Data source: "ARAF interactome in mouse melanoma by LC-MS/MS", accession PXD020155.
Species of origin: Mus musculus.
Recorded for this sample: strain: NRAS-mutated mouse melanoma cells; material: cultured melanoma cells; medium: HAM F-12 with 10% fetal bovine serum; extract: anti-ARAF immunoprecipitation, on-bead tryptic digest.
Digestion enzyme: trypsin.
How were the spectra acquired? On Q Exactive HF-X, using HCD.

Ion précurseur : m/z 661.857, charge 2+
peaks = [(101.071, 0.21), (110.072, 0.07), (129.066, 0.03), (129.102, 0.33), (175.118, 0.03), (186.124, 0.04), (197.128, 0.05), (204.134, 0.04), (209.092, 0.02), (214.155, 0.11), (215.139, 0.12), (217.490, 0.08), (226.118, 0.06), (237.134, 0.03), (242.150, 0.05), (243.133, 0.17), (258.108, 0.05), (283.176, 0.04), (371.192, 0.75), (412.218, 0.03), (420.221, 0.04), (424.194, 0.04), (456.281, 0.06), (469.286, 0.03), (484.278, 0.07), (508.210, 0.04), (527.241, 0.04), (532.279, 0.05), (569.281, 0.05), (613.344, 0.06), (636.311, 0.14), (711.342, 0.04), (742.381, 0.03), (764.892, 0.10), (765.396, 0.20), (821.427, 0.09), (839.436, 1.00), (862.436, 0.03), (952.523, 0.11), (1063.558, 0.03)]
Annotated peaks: 204.134 = y2 | 469.286 = y4 | 613.344 = y6 | 742.381 = y7 | 839.436 = y8 | 420.221 = y8++ | 952.523 = y9 | 243.133 = b2 | 371.192 = b3 | 484.278 = b4 | 129.102 = y1-H2O | 186.124 = y2-H2O | 821.427 = y8-H2O | 1063.558 = y10-NH3 | 532.279 = y10-NH3++ | 215.139 = a2 | 456.281 = a4 | 214.155 = int. QI-CO | 242.150 = int. QI | 258.108 = int. EQ | 636.311 = int. PEGSHK | 101.071 = imm(Q) | 110.072 = imm(H)
Best hit: LEQIPEGSHKGK - 0.99
Modified residues: none; Elemental formula: C57H95N17O19; Explained intensity: 80%; Cleavages seen: 7 of 11; Measured neutral mass: 1321.699 Da; Order taken from the database: L1-E2, G7-S8, H9-K10, G11-K12